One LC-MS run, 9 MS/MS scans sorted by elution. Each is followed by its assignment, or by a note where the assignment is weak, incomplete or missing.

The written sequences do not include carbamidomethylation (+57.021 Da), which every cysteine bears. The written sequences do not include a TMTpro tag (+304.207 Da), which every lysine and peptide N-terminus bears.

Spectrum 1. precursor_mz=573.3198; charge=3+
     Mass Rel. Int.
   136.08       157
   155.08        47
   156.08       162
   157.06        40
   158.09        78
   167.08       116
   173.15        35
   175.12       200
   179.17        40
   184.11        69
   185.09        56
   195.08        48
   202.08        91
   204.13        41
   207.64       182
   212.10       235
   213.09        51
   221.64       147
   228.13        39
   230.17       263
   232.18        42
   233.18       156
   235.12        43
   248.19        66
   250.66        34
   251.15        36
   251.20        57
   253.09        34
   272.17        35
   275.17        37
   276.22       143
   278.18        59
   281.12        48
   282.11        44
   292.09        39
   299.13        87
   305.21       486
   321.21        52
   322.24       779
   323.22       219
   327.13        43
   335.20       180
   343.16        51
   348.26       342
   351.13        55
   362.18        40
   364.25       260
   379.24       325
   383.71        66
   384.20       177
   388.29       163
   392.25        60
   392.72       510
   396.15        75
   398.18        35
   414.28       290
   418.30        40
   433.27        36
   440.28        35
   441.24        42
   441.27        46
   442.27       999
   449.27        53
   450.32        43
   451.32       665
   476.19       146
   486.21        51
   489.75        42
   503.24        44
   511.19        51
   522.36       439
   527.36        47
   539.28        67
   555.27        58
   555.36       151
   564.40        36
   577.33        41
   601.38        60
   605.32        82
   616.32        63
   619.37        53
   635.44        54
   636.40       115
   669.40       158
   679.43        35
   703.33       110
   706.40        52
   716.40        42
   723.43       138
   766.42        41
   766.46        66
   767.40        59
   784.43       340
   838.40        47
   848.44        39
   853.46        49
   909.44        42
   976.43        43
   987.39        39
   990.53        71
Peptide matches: {"HLNDPNSNAK": "99%"}
Measured neutral mass: 1716.938 Da
Peak assignments: [(221.64, "b1 2+"), (278.18, "b2 2+"), (281.12, "int PNS-H2O"), (299.13, "int PNS"), (305.21, "intact tag"), (327.13, "int NDP"), (335.20, "b3 2+"), (343.16, "int LND"), (383.71, "b4-H2O 2+"), (384.20, "b4-NH3 2+"), (392.72, "b4 2+"), (414.28, "a1"), (441.24, "b5 2+"), (442.27, "b1"), (451.32, "y1"), (489.75, "b6-NH3 2+"), (522.36, "y2"), (527.36, "a2"), (555.36, "b2"), (619.37, "y3-NH3"), (636.40, "y3"), (669.40, "b3"), (706.40, "y4-NH3"), (723.43, "y4"), (766.42, "b4-H2O"), (767.40, "b4-NH3"), (784.43, "b4")]

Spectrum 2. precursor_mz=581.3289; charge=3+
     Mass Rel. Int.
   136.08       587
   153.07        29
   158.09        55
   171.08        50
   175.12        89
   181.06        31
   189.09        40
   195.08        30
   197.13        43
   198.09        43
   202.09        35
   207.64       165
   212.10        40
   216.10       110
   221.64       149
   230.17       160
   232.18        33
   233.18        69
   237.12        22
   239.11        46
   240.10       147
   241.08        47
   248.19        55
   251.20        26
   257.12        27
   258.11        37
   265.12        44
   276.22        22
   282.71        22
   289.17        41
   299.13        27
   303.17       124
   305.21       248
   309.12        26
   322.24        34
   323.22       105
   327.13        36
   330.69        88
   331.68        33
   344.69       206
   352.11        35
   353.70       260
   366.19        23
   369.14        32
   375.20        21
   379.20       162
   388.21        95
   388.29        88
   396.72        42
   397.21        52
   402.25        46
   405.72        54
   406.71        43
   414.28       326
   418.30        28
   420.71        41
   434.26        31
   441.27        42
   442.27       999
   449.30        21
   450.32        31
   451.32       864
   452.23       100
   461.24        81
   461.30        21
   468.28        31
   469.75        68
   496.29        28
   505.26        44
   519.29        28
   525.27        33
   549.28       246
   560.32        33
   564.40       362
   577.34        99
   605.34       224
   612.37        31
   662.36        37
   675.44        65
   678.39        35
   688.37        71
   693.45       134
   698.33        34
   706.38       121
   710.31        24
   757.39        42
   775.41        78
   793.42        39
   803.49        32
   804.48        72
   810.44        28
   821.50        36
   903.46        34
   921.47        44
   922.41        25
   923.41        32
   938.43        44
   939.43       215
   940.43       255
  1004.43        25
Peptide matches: {"HYTSQQELK": "99%"}
Measured neutral mass: 1740.965 Da
Peak assignments: [(136.08, "Imm-Y"), (171.08, "int TS-H2O"), (189.09, "int TS"), (198.09, "int SQ-H2O"), (216.10, "int SQ"), (221.64, "b1 2+"), (237.12, "int YT-CO"), (240.10, "int QE-H2O"), (257.12, "int QQ"), (258.11, "int QE"), (265.12, "int YT"), (282.71, "y2 2+"), (303.17, "b2 2+"), (305.21, "intact tag"), (344.69, "b3-H2O 2+"), (353.70, "b3 2+"), (388.21, "b4-H2O 2+"), (397.21, "b4 2+"), (402.25, "y4-H2O 2+"), (414.28, "a1"), (442.27, "b1"), (451.32, "y1"), (452.23, "b5-H2O 2+"), (461.24, "b5 2+"), (525.27, "b6 2+"), (560.32, "y7-H2O 2+"), (564.40, "y2"), (577.34, "a2"), (605.34, "b2"), (675.44, "y3-H2O"), (678.39, "a3"), (688.37, "b3-H2O"), (693.45, "y3"), (706.38, "b3"), (775.41, "b4-H2O"), (793.42, "b4"), (803.49, "y4-H2O"), (804.48, "y4-NH3"), (821.50, "y4"), (903.46, "b5-H2O"), (921.47, "b5")]

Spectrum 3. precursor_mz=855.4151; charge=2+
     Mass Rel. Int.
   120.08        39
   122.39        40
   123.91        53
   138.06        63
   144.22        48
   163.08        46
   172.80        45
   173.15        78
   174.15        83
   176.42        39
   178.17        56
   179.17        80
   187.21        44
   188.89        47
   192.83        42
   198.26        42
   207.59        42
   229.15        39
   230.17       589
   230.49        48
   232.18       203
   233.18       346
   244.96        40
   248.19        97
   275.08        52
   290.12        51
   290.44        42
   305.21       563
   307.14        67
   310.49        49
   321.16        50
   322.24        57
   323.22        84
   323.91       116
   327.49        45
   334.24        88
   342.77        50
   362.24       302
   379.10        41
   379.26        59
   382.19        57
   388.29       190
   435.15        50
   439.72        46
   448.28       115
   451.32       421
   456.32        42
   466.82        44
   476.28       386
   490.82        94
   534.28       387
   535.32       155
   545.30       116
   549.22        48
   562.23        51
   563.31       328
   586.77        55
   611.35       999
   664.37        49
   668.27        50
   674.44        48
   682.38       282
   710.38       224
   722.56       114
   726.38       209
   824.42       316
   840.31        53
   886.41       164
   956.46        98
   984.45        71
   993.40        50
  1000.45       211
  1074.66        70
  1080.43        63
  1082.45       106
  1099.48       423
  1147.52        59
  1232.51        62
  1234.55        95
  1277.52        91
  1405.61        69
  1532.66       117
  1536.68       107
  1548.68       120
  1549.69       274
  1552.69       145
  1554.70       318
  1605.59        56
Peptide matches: {"GNSFNCDCK": "99%"}
Measured neutral mass: 1708.816 Da
Peak assignments: [(120.08, "Imm-F"), (275.08, "int NC"), (305.21, "intact tag"), (334.24, "a1"), (362.24, "b1"), (448.28, "a2"), (451.32, "y1"), (476.28, "b2"), (535.32, "a3"), (545.30, "b3-H2O"), (563.31, "b3"), (611.35, "y2"), (682.38, "a4"), (710.38, "b4"), (726.38, "y3"), (824.42, "b5"), (886.41, "y4"), (956.46, "a6"), (984.45, "b6"), (1000.45, "y5"), (1082.45, "b7-NH3"), (1099.48, "b7"), (1147.52, "y6"), (1234.55, "y7")]

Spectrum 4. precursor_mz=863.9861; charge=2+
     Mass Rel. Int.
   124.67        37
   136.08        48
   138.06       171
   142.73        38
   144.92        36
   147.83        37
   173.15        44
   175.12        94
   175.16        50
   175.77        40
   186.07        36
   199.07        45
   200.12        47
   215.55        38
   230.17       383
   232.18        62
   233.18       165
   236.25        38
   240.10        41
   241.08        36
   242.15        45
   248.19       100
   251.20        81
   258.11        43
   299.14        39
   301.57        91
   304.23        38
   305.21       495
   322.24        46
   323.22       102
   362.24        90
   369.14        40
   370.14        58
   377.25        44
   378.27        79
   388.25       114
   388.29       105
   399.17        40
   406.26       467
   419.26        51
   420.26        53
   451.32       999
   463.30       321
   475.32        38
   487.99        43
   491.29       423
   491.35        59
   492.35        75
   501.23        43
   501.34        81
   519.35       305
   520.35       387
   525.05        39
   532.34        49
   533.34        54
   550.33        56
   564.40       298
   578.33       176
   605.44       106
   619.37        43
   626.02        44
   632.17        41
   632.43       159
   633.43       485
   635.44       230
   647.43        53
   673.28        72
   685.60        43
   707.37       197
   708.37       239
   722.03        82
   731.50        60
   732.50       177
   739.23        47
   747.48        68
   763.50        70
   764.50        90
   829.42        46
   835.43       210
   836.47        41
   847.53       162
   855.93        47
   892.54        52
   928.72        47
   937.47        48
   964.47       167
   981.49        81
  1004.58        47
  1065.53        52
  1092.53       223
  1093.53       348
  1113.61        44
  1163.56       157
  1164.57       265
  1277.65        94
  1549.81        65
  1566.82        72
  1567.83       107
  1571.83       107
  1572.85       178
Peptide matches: {"WSEQEQAIK": "99%"}
Measured neutral mass: 1725.958 Da
Peak assignments: [(305.21, "intact tag"), (451.32, "y1"), (463.30, "a1"), (491.29, "b1"), (550.33, "a2"), (564.40, "y2"), (578.33, "b2"), (635.44, "y3"), (707.37, "b3"), (763.50, "y4"), (835.43, "b4"), (892.54, "y5"), (964.47, "b5"), (1092.53, "b6"), (1163.56, "b7")]

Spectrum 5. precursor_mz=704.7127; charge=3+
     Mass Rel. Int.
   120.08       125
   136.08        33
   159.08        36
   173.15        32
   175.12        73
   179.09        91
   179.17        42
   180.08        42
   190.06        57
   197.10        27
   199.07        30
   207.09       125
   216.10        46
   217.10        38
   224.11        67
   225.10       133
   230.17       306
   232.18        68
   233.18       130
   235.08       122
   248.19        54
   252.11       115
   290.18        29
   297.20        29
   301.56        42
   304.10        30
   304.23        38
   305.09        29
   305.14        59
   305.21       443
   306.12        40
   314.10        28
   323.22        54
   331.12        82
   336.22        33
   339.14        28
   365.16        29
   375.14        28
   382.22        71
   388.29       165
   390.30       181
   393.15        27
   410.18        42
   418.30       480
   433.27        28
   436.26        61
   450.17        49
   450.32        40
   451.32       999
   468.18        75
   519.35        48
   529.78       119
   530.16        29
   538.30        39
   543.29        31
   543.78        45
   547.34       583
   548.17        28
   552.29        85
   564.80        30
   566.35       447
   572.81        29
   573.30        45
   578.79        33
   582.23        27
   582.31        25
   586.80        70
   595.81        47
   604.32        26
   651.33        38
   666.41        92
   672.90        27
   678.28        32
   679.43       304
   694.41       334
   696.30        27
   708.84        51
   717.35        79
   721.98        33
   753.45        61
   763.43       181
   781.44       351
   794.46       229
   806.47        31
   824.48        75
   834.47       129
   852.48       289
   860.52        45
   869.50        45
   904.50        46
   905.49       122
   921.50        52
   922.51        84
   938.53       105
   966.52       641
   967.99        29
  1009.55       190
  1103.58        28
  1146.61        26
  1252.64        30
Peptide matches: {"LEFSANHSQDLDK": "99%"}
Measured neutral mass: 2111.116 Da
Peak assignments: [(120.08, "Imm-F"), (159.08, "int SA"), (197.10, "int HS-CO"), (207.09, "int HS-H2O"), (216.10, "int SQ"), (224.11, "int NH-CO"), (225.10, "int HS"), (252.11, "int NH"), (305.21, "intact tag"), (331.12, "int SQD"), (339.14, "int NHS"), (390.30, "a1"), (410.18, "int SANH"), (418.30, "b1"), (451.32, "y1"), (468.18, "int HSQD"), (519.35, "a2"), (543.29, "b7-H2O 2+"), (543.78, "b7-NH3 2+"), (547.34, "b2"), (552.29, "b7 2+"), (564.80, "y7-H2O 2+"), (566.35, "y2"), (586.80, "b8-H2O 2+"), (595.81, "b8 2+"), (651.33, "b9-NH3 2+"), (666.41, "a3"), (679.43, "y3"), (694.41, "b3"), (708.84, "b10-NH3 2+"), (717.35, "b10 2+"), (753.45, "a4"), (763.43, "b4-H2O"), (781.44, "b4"), (794.46, "y4"), (824.48, "a5"), (834.47, "b5-H2O"), (852.48, "b5"), (904.50, "y5-H2O"), (905.49, "y5-NH3"), (922.51, "y5"), (938.53, "a6"), (966.52, "b6"), (1009.55, "y6"), (1103.58, "b7"), (1146.61, "y7")]

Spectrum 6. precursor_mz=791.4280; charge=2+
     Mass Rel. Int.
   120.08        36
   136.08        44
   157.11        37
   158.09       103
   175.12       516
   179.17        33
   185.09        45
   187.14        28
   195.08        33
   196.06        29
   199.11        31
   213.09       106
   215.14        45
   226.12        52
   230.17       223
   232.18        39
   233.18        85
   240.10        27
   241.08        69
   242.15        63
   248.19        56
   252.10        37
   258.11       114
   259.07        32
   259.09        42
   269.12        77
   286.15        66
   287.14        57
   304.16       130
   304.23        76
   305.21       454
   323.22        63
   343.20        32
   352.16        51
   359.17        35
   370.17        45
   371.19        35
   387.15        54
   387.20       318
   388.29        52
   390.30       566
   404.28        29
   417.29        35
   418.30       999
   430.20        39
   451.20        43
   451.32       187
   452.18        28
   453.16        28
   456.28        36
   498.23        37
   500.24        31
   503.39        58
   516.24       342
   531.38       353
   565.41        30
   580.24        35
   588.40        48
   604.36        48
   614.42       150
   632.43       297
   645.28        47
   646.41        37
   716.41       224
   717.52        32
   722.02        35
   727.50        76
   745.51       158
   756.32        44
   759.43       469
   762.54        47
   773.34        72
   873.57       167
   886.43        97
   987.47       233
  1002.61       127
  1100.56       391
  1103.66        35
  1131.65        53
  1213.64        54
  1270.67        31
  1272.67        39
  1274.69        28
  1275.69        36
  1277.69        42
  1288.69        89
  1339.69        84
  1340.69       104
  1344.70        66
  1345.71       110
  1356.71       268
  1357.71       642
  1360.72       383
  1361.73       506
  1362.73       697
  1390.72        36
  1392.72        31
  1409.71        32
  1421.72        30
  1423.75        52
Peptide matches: {"IITLQEEM[Oxidation]ER": "99%"}
Measured neutral mass: 1580.841 Da
Peak assignments: [(157.11, "y1-H2O"), (158.09, "y1-NH3"), (175.12, "y1"), (286.15, "y2-H2O"), (287.14, "y2-NH3"), (304.16, "y2"), (305.21, "intact tag"), (343.20, "int TLQ"), (371.19, "int LQE"), (387.15, "int QEE"), (387.20, "y3-CH4SO"), (390.30, "a1"), (418.30, "b1"), (451.20, "y3"), (456.28, "int ITLQ"), (500.24, "int LQEE"), (503.39, "a2"), (516.24, "y4-CH4SO"), (531.38, "b2"), (580.24, "y4"), (614.42, "b3-H2O"), (632.43, "b3"), (645.28, "y5-CH4SO"), (717.52, "a4"), (727.50, "b4-H2O"), (745.51, "b4"), (759.43, "prec-CH4SO 2+"), (773.34, "y6-CH4SO"), (873.57, "b5"), (886.43, "y7-CH4SO"), (987.47, "y8-CH4SO"), (1002.61, "b6"), (1100.56, "y9-CH4SO"), (1103.66, "a7"), (1131.65, "b7")]

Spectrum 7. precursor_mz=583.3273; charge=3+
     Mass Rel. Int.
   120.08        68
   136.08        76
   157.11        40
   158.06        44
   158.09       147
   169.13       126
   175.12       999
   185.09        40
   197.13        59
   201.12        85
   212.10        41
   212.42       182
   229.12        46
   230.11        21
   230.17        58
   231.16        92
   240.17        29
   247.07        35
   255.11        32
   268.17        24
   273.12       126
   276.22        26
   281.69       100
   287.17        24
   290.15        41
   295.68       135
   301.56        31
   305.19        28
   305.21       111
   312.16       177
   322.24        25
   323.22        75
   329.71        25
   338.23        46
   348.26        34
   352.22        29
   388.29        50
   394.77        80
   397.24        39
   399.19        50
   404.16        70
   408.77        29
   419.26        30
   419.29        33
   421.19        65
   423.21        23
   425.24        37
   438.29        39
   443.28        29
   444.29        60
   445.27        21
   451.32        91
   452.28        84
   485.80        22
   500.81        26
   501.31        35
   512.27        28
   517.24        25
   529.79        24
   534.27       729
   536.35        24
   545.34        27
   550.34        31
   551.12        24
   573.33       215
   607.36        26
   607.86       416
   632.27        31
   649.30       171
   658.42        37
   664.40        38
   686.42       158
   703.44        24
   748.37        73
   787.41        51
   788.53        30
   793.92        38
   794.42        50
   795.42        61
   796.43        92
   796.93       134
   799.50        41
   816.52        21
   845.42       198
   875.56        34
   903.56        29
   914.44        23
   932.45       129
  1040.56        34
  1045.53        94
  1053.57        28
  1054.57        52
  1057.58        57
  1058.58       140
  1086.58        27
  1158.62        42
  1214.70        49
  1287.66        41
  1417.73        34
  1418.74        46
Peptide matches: {"REILSPVDIMDR": "99%"}
Measured neutral mass: 1746.960 Da
Peak assignments: [(157.11, "y1-H2O"), (158.09, "y1-NH3"), (169.13, "int PV-CO"), (175.12, "y1"), (185.09, "int SP"), (197.13, "int PV"), (201.12, "int LS"), (229.12, "int DI"), (231.16, "b1 2+"), (247.07, "int MD"), (273.12, "y2-NH3"), (287.17, "b2-NH3 2+"), (290.15, "y2"), (295.68, "b2 2+"), (305.21, "intact tag"), (312.16, "int PVD"), (352.22, "b3 2+"), (397.24, "int LSPV"), (399.19, "int SPVD"), (404.16, "y3-NH3"), (408.77, "b4 2+"), (421.19, "y3"), (423.21, "y7 2+"), (425.24, "int PVDI"), (443.28, "b5-H2O 2+"), (452.28, "b5 2+"), (500.81, "b6 2+"), (517.24, "y4-NH3"), (534.27, "y4"), (550.34, "b7 2+"), (573.33, "b2-NH3"), (607.86, "b8 2+"), (632.27, "y5-NH3"), (649.30, "y5"), (664.40, "b9 2+"), (686.42, "b3-NH3"), (703.44, "b3"), (748.37, "y6"), (788.53, "a4"), (799.50, "b4-NH3"), (816.52, "b4"), (845.42, "y7"), (875.56, "a5"), (903.56, "b5"), (914.44, "y8-H2O"), (932.45, "y8"), (1045.53, "y9"), (1158.62, "y10"), (1214.70, "b8"), (1287.66, "y11")]

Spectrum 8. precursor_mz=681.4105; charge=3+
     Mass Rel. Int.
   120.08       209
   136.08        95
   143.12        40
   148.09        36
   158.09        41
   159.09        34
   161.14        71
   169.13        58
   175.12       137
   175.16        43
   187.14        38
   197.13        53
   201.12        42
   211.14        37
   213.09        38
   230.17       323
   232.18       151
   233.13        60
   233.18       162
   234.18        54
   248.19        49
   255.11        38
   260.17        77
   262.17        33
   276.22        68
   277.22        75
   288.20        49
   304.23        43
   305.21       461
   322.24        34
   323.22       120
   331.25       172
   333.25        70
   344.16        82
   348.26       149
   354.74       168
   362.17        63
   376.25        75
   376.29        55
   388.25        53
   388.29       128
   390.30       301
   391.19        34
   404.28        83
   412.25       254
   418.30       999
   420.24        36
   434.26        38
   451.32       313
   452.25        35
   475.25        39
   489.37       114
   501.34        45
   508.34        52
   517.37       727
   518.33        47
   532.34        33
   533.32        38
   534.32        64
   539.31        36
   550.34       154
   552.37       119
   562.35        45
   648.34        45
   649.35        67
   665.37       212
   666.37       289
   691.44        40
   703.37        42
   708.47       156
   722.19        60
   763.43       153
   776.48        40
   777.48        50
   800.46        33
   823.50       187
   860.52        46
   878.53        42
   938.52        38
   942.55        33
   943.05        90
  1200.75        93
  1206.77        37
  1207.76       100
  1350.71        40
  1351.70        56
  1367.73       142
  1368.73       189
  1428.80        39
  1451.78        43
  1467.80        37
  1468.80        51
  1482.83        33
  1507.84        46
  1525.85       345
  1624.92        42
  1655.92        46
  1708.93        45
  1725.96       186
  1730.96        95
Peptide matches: {"LVPYTLLDDRTK": "99%"}
Measured neutral mass: 2041.210 Da
Peak assignments: [(136.08, "Imm-Y"), (169.13, "int VP-CO"), (197.13, "int VP"), (305.21, "intact tag"), (344.16, "int PYT-H2O"), (354.74, "y3 2+"), (362.17, "int PYT"), (390.30, "a1"), (412.25, "y4 2+"), (418.30, "b1"), (451.32, "y1"), (475.25, "int PYTL"), (489.37, "a2"), (517.37, "b2"), (552.37, "y2"), (691.44, "y3-NH3"), (703.37, "int PYTLLD"), (708.47, "y3"), (763.43, "y10 2+"), (777.48, "b4"), (823.50, "y4"), (860.52, "b5-H2O"), (878.53, "b5"), (938.52, "y5"), (1428.80, "y9"), (1507.84, "y10-H2O"), (1525.85, "y10"), (1624.92, "y11")]

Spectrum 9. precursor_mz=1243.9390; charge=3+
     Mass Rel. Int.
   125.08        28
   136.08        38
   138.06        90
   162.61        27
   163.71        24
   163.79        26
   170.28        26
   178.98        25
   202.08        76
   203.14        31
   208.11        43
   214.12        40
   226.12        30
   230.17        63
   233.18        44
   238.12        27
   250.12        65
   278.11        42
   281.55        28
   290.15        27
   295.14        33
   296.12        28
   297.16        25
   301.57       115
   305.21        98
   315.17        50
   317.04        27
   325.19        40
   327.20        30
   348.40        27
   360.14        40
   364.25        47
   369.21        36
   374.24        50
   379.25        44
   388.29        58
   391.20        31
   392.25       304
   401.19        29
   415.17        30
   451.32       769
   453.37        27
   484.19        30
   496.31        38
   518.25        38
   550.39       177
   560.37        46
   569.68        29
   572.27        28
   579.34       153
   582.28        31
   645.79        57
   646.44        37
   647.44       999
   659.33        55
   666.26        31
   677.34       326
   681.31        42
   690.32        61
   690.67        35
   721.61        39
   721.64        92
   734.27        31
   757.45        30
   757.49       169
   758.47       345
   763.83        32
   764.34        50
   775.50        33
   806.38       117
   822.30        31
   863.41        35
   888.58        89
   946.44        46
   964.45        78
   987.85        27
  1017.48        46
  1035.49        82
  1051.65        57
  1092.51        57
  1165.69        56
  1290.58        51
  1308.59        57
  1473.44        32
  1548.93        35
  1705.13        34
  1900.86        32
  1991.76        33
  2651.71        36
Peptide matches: {"SSM[Oxidation]DEGTAGSEAM[Oxidation]ATEEMSNLVNYIQPVK": "35%", "SSM[Oxidation]DEGTAGSEAMATEEM[Oxidation]SNLVNYIQPVK": "30%", "SSMDEGTAGSEAM[Oxidation]ATEEM[Oxidation]SNLVNYIQPVK": "25%"}
Too few site-determining ions to place the modification firmly.
Measured neutral mass: 3728.795 Da
Peak assignments for the leading candidate: [(136.08, "Imm-Y"), (202.08, "int SN"), (214.12, "int VN"), (226.12, "int QP"), (250.12, "int NY-CO"), (278.11, "int NY"), (297.16, "int SNL-H2O"), (305.21, "intact tag"), (315.17, "int SNL"), (325.19, "int QPV"), (327.20, "int NLV"), (360.14, "int TEE"), (364.25, "a1"), (391.20, "int NYI"), (392.25, "b1"), (451.32, "y1"), (550.39, "y2"), (647.44, "y3"), (677.34, "b4-CH4SO"), (757.49, "y4-H2O"), (758.47, "y4-NH3"), (775.50, "y4"), (806.38, "b5-CH4SO"), (863.41, "b6-CH4SO"), (888.58, "y5"), (964.45, "b7-CH4SO"), (1035.49, "y26 3+"), (1051.65, "y6"), (1092.51, "b9-CH4SO"), (1165.69, "y7"), (1308.59, "b11-CH4SO")]

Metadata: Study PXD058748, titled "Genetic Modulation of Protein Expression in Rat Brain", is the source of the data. Sample: Rattus norvegicus. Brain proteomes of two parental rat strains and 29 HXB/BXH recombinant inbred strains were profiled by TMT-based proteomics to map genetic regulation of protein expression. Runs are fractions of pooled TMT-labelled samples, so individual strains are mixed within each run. Conditions of this sample: material: whole brain. Digestion of the proteins employed trypsin. Instrument: Orbitrap Fusion; fragmentation: HCD.